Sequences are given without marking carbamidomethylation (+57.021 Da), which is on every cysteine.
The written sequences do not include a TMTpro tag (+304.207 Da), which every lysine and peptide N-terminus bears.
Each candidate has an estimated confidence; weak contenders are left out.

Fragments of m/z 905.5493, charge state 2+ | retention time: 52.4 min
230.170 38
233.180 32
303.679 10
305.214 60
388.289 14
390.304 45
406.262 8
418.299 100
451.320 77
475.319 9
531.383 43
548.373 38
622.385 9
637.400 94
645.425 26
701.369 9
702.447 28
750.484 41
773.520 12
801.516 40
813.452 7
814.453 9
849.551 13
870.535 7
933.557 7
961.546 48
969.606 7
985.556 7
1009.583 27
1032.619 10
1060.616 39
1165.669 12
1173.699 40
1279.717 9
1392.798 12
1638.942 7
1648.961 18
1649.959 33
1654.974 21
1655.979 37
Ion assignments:
whole tag	305.21
a(1)	390.30
b(1)	418.30
y(1)	451.32
b(2)	531.38
y(2)	637.40
b(3)	645.43
b(4)	702.45
y(3)	750.48
a(5)	773.52
b(5)	801.52
y(4)	849.55
a(6)	933.56
b(6)	961.55
y(5)	1009.58
a(7)	1032.62
b(7)	1060.62
y(7)	1165.67
b(8)	1173.70
y(8)	1279.72
y(9)	1392.80
Sequences that fit:
#1 ILNGVCVIWK	0.99
Chemical formula: C72[13C]14H142N16[15N]4O19S; Monoisotopic mass: 1809.0832 Da; Error: +0.5 ppm; Matched intensity: 71%; Peptide ends: one end was not made by the enzyme; Residues whose order the peaks leave open: none

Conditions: The sample was prepared from Homo sapiens. Sample details: material: cells; health: childhood B cell precursor acute lymphoblastic leukemia; extract: soluble protein after heat treatment; fraction: 56. Proteins were proteolysed with trypsin. How were the spectra acquired? On Q Exactive HF, using HCD.